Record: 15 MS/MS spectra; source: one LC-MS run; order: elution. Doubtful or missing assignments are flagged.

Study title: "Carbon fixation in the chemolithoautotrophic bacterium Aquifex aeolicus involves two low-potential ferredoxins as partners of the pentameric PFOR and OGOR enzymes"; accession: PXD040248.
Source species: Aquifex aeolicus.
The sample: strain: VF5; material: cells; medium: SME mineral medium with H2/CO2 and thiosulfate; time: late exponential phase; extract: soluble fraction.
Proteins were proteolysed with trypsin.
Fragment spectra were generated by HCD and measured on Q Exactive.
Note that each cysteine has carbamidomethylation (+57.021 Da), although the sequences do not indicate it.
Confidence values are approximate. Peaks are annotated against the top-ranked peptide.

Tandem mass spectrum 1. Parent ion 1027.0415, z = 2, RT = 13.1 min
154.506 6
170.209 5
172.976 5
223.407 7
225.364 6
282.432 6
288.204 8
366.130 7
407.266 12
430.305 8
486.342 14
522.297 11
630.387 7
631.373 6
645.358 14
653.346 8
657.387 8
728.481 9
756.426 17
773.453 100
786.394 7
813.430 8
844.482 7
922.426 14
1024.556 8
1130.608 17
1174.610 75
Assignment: unidentified

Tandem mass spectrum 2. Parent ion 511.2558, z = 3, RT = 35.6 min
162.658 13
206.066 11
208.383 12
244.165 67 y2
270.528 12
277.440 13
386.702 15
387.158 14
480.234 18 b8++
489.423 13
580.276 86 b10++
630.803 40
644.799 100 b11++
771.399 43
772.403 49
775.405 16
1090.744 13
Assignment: GRRPSFEEAEEPK - 80%

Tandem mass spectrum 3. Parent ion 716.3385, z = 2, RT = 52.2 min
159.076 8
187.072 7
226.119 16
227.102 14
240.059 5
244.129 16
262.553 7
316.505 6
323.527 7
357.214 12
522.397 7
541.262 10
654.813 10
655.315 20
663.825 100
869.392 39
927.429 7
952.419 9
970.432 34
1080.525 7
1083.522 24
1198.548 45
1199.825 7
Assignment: not identified

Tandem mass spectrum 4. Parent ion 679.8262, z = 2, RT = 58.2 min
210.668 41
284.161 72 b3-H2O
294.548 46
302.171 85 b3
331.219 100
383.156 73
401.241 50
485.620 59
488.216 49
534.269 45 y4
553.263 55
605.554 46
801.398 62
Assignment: ISTYNM[+15.9949]VCLNK - 40%

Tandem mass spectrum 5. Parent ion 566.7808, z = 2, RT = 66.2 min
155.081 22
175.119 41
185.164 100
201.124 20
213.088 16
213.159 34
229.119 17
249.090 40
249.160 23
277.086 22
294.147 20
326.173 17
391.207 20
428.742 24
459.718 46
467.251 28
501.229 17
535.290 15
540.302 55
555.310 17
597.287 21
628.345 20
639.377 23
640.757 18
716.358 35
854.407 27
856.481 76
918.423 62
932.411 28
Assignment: no reliable match

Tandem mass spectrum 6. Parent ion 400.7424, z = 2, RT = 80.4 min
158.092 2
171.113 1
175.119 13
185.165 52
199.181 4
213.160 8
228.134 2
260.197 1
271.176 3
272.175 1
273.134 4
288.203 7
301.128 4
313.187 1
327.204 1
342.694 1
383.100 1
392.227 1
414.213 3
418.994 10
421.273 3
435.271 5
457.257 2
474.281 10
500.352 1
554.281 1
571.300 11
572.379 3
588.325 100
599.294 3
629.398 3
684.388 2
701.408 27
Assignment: not identified

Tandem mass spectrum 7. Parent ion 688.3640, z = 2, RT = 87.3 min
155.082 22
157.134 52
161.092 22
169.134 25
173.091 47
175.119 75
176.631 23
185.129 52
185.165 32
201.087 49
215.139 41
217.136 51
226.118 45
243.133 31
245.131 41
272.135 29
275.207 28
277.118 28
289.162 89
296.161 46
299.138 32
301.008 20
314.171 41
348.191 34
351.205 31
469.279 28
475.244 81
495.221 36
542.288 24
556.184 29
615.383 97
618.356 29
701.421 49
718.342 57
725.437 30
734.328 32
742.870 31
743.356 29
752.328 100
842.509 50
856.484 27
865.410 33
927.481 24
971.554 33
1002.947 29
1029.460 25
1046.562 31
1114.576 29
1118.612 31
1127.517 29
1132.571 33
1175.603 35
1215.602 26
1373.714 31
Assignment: none found

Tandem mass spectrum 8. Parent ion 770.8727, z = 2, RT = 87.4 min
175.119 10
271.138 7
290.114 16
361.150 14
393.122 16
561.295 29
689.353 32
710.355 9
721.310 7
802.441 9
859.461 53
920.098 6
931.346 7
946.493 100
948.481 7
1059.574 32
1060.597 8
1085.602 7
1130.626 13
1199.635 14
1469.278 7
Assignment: unknown

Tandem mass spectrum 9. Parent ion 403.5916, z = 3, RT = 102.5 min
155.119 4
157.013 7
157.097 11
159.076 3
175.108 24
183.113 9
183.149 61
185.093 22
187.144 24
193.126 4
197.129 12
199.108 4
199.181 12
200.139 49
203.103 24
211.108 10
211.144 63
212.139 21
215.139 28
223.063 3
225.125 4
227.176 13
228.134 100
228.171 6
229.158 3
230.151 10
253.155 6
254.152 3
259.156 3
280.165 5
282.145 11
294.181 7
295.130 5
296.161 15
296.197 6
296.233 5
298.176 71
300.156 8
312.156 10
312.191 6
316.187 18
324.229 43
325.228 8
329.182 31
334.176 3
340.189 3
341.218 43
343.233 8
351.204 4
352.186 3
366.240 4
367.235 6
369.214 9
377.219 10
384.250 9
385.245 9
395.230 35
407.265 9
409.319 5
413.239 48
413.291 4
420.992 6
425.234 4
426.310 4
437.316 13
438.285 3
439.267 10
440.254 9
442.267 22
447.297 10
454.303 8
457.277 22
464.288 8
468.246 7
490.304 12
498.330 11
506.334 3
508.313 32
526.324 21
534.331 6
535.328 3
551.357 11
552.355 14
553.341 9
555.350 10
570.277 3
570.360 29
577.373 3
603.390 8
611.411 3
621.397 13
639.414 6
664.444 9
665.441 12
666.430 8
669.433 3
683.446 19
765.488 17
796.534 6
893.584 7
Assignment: no confident match

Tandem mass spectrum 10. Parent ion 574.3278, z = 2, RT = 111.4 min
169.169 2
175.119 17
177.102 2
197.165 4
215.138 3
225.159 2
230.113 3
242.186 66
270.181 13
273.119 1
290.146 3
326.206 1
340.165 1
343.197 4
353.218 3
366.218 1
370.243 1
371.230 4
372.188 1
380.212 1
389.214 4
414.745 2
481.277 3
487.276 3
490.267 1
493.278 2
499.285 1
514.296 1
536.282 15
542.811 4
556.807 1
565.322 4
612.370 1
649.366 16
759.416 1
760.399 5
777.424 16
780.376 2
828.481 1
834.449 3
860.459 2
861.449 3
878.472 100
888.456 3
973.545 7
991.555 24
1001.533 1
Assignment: no peptide assigned

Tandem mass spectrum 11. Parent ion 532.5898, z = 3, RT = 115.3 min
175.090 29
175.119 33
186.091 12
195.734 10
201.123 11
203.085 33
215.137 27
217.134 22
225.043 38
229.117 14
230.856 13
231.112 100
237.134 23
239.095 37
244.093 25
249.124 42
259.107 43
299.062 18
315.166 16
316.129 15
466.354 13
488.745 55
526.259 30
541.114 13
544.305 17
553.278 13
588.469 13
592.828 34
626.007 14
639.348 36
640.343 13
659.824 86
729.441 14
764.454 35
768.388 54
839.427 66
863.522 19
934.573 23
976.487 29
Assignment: unidentified

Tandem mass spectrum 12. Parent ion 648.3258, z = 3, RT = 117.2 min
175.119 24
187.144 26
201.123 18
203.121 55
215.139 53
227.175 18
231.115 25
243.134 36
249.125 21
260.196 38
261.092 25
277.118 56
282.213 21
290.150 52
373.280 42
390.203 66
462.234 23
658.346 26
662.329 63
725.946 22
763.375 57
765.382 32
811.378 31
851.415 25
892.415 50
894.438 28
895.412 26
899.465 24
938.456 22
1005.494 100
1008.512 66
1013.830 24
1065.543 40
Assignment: no reliable match

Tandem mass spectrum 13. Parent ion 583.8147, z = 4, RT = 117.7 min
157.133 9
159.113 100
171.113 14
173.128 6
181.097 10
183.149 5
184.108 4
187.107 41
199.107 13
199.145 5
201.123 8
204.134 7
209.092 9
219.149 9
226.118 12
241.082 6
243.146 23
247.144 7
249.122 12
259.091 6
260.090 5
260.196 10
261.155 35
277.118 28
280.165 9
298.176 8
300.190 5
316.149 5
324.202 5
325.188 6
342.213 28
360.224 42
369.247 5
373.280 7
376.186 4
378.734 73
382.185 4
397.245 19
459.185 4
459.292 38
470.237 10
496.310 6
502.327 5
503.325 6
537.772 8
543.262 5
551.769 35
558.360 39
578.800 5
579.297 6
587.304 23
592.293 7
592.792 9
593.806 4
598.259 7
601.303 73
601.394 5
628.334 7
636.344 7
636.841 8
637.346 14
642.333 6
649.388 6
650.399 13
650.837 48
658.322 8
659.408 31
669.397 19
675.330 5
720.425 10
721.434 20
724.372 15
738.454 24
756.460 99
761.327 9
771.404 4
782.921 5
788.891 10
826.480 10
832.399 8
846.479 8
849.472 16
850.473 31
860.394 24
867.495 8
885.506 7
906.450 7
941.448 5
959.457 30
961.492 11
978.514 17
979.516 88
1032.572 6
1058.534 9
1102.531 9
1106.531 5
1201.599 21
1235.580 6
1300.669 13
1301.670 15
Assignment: no reliable match
Several fragments fit a peptide of similar m/z: SVEEAFEILK (2+, m/z 582.81): 187.107 (b2), 260.196 (y2), 316.149 (b3), 373.280 (y3), 502.327 (y4), 649.388 (y5), 720.425 (y6), 849.472 (y7), 978.514 (y8)

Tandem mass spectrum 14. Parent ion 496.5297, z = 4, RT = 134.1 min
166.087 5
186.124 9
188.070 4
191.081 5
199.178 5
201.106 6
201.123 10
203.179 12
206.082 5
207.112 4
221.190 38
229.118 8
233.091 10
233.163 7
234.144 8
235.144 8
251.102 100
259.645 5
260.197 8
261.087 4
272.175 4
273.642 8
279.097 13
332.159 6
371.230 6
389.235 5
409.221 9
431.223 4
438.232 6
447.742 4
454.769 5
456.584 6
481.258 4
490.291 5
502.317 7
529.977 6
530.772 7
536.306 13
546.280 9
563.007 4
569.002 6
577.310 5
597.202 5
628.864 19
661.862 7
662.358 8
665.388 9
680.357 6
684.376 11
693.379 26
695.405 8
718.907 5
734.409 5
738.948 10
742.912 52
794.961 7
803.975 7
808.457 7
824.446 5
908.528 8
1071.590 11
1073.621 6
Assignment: unknown

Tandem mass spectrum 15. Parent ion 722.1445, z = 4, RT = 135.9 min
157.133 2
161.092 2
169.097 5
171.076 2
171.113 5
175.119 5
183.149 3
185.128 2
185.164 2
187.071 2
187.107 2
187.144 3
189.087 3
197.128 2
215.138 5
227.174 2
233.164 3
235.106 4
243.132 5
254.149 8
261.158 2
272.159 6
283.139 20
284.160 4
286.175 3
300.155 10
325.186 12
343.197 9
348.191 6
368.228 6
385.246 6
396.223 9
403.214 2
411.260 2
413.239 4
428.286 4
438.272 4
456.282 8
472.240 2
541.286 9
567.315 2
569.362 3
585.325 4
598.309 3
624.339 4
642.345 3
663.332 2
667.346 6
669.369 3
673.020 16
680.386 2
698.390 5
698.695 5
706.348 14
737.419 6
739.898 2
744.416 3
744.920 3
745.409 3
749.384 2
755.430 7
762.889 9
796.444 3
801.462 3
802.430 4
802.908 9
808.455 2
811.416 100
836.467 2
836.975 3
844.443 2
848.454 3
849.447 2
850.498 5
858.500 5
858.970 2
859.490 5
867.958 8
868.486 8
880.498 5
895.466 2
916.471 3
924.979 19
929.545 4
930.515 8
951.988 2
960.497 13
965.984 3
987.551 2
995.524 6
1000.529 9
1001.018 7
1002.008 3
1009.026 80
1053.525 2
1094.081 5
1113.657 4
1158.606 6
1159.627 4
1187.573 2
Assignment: no peptide assigned